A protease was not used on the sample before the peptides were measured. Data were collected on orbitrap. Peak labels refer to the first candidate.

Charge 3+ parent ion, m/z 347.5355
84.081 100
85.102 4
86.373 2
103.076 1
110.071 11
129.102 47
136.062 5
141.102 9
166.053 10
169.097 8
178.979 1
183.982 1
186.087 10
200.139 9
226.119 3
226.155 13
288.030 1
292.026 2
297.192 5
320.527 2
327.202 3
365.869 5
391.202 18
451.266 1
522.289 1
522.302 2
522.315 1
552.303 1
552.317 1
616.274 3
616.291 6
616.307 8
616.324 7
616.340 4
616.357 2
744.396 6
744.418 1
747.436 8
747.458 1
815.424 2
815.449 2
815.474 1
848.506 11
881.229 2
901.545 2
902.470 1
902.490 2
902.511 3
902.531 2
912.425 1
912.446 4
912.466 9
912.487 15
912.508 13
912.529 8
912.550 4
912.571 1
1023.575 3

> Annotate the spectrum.
84.081 is Imm-K-NH3 | 391.202 is y3 | 912.487 is y8 | 226.155 is b2 | 166.053 is y1 | 616.307 is y5 | 744.396 is y6 | 297.192 is b3 | 327.202 is y3-CH4SO | 815.449 is y7 | 552.317 is y5-CH4SO | 747.458 is b7

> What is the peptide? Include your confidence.
KPAKPQPKM[Oxidation]
Assignment confidence: very strong
Close rivals: none

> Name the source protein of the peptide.
YTH domain-containing family protein 1 (YTHDF1, Q9BYJ9), residues 240 to 248.